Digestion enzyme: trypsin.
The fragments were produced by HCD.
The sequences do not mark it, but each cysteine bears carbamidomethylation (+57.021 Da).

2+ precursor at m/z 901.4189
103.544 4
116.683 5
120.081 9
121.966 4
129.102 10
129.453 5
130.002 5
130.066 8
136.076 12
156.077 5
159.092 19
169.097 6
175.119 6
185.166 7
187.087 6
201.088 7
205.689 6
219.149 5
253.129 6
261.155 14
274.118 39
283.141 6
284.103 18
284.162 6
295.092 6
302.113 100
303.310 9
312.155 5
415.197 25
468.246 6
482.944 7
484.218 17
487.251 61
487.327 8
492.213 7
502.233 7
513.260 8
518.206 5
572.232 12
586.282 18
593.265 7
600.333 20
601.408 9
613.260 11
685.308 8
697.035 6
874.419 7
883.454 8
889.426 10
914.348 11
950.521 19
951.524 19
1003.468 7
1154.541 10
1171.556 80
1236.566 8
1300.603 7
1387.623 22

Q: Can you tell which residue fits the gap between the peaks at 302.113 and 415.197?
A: The spacing of 113.084 matches leucine or isoleucine (L/I), whose residue mass is 113.084.

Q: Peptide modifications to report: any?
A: No, there is none to report.

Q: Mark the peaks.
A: 302.113 = b2+; 1171.556 = y11+; 487.251 = y4+; 274.118 = a2+; 415.197 = b3+; 1387.623 = y13+; 600.333 = y5+; 159.092 = imm(W); 284.103 = b2-H2O+; 586.282 = y11++; 484.218 = b4-H2O+; 261.155 = y2+; 572.232 = int PANSSD; 613.260 = b5-H2O+; 889.426 = y8+; 129.102 = y1-H2O+; 1154.541 = y11-NH3+; 685.308 = y13-H2O++; 1003.468 = y9+; 502.233 = b4+; 1300.603 = y12+; 283.141 = int PAN; 169.097 = int PA

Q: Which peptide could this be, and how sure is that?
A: DWLSEPANSSDLPENK, 99%

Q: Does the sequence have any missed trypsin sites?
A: No site was missed.

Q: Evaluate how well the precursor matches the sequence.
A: Error in ppm: +3.7 (calculated m/z 901.4156).

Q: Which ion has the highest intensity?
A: That peak, m/z 302.113, is b2+: the first 2 residues (DW), charge 1+.